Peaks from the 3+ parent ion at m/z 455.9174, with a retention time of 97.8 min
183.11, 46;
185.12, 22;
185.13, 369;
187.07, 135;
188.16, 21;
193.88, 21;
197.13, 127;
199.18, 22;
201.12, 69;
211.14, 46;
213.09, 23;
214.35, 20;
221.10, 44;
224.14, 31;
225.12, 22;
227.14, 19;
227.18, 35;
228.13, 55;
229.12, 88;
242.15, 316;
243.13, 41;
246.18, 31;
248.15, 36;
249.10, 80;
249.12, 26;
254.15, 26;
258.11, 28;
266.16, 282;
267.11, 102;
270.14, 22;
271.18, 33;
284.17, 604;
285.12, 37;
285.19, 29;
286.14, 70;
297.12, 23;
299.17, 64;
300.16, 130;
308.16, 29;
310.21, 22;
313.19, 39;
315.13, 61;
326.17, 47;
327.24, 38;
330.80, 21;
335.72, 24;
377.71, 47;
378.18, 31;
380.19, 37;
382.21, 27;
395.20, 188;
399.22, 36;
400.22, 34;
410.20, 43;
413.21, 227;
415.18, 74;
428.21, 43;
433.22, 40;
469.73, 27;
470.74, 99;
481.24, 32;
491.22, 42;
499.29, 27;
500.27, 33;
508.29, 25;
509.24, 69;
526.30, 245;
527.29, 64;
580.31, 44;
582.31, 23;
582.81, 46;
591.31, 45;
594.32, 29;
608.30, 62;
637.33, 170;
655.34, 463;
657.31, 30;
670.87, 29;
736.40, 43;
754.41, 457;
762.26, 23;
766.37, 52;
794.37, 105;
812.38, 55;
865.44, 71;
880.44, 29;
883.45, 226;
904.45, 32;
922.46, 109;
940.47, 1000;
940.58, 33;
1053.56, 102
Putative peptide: ALGALGEVEIEHK, 0.99
Theoretical neutral mass: 1364.7300 Da
Taxon: Chlorobaculum tepidum
Neutral mass: 1364.730 Da
Order not fixed by the main ion series: A1-L2, H12-K13
Annotation: 284.17 [y2], 413.21 [y3], 526.30 [y4], 655.34 [y5], 754.41 [y6], 377.71 [y6^2], 883.45 [y7], 940.47 [y8], 470.74 [y8^2], 1053.56 [y9], 591.31 [y11^2], 185.13 [b2], 242.15 [b3], 313.19 [b4], 266.16 [y2-H2O], 395.20 [y3-H2O], 508.29 [y4-H2O], 637.33 [y5-H2O], 736.40 [y6-H2O], 865.44 [y7-H2O], 433.22 [y7-H2O^2], 922.46 [y8-H2O], 582.31 [y11-H2O^2], 224.14 [b3-H2O], 594.32 [b7-H2O], 285.19 [a4], 187.07 [int(GE)], 201.12 [int(EV-CO)], 225.12 [int(EI-H2O)], 229.12 [int(EV)], 243.13 [int(EI)], 249.10 [int(EH-H2O)], 267.11 [int(EH)], 286.14 [int(GEV)], 299.17 [int(GALG)], 300.16 [int(LGE)], 380.19 [int(IEH)], 399.22 [int(LGEV)], 415.18 [int(GEVE)], 509.24 [int(EIEH)]

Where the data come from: The sample originates from Chlorobaculum tepidum TLS. Label-free proteomics of the green sulfur bacterium Chlorobaculum tepidum at different metabolic states: sulfur production (10 h), start (20 h) and end (40 h) of sulfur consumption after incubation. Whole cell lysates and purified extracellular sulfur globules were analysed. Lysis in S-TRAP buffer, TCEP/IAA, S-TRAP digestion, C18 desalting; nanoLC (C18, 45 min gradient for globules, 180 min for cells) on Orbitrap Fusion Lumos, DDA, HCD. Sample conditions: material: whole cell lysate; time: 20 hours post incubation. Enzyme: trypsin. Fragmentation by HCD.